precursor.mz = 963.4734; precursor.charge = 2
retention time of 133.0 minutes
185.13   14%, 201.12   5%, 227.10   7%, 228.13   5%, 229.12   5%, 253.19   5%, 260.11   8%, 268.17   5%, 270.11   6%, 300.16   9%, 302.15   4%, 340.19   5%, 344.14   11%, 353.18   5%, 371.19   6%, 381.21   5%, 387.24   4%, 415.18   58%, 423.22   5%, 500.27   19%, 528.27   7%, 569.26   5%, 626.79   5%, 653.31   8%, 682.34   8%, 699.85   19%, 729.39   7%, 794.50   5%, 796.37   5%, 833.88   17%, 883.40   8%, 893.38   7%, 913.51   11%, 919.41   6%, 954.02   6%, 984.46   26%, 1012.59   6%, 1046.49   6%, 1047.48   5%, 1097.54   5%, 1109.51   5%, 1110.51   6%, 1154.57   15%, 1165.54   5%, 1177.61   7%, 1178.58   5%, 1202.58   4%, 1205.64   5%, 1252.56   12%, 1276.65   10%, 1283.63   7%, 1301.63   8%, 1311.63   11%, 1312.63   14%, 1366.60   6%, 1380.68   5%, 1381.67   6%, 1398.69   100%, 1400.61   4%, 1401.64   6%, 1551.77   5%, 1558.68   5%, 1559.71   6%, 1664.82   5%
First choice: AIDDIPFGITSNSDVFSK
P(correct): 0.99
Lower-ranked matches: none found
Chemical formula: C86H132N20O30 | Share of listed intensity explained: 56% | Bond coverage: 12 of 17 | Order not shown by the fragments: A1-I2, S13-V15, F16-K18
Peaks accounted for:
185.13: b2
201.12: internal ID-CO
229.12: internal ID
300.16: b3
302.15: internal PFG
344.14: internal IDD
381.21: y3
415.18: b4
500.27: a5
528.27: b5
682.34: y6
699.85: y13++
796.37: y7
883.40: y8
984.46: y9
1097.54: y10
1154.57: y11
1283.63: y12-H2O
1301.63: y12
1380.68: y13-H2O
1381.67: y13-NH3
1398.69: y13

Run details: Origin (species): Homo sapiens. Sample conditions: run type: fraction series; material: cell lysate tryptic digest; method: 2D SCX-RP UHPLC-MS/MS, long gradients; fraction: SCX 10 mM salt step. For these spectra the fragmentation method was HCD.